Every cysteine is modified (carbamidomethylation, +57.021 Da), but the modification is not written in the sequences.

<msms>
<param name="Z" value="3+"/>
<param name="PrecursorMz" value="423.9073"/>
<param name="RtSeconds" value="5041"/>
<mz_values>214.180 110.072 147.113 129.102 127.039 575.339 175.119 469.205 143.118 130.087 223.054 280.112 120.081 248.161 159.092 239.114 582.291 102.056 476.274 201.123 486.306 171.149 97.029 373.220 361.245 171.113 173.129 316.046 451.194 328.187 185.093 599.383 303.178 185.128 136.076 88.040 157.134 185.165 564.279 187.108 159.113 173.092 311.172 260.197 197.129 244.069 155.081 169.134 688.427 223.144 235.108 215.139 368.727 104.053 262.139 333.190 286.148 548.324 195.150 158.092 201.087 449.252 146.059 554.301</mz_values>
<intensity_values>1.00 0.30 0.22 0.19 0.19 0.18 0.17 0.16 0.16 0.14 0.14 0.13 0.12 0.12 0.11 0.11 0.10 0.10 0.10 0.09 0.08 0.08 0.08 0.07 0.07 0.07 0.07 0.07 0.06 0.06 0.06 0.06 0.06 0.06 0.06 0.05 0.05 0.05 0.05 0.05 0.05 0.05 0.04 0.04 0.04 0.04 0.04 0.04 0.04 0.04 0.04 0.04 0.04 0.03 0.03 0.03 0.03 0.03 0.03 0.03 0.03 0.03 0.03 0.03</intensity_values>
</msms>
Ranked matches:
- HTTEIIVDLTK, high, 99%
Modifications: none
Formula: C56H96N14O19
Precursor mass error: +1.9 ppm
Intensity explained: 35%
Protein's organism: Caenorhabditis elegans
Assigned peaks:
imm. D: 88.04
imm. E: 102.06
imm. H: 110.07
y1-H2O: 129.10
y1-NH3: 130.09
y1: 147.11
b4++: 235.11
b2: 239.11
y2: 248.16
internal IVD: 328.19
y3: 361.25
b4-H2O: 451.19
b4: 469.21
y4: 476.27
b5-H2O: 564.28
y5: 575.34
b5: 582.29
y6: 688.43

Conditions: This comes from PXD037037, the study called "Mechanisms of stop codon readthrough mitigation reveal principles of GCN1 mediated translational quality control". Species listed for the study: Caenorhabditis elegans and Homo sapiens. The proteins underwent trypsin digestion. Instrument: Q Exactive HF, HCD.